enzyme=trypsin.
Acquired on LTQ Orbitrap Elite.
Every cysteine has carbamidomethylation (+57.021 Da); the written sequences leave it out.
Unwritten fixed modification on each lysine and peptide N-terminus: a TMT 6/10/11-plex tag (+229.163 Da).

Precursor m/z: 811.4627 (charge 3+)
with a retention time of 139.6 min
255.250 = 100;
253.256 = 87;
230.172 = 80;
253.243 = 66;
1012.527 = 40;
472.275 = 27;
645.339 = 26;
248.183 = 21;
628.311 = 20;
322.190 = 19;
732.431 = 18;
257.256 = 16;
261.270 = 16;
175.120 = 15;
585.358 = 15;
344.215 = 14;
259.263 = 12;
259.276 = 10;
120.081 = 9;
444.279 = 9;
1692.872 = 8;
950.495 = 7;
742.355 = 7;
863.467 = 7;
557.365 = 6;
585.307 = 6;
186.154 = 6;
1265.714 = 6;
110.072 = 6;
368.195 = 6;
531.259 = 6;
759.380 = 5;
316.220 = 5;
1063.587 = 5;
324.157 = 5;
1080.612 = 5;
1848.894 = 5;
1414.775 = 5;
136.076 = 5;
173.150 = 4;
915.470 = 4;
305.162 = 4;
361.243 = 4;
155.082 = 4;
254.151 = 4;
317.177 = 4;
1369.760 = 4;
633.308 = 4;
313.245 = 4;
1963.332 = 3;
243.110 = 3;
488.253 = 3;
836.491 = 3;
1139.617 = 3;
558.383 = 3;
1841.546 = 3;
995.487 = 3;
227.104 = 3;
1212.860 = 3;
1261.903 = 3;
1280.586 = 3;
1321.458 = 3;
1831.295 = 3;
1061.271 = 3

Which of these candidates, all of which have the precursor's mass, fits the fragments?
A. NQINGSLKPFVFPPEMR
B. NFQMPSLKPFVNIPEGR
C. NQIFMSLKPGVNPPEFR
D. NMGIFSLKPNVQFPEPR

Answer: C

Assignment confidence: confident, 99%
Annotation: intact tag = 230.172, y9 = 1012.527, b2 = 472.275, y5 = 645.339, y5-NH3 = 628.311, y2 = 322.190, b4 = 732.431, y1 = 175.120, b3 = 585.358, b1 = 344.215, immonium F = 120.081, a2 = 444.279, b6 = 950.495, y6-NH3 = 742.355, b5 = 863.467, a3 = 557.365, int(PGVN) = 368.195, y4-NH3 = 531.259, y6 = 759.380, a1 = 316.220, b7 = 1063.587, int(PPE) = 324.157, y8 = 915.470, y2-NH3 = 305.162, int(PGV) = 254.151, int(SLK) = 558.383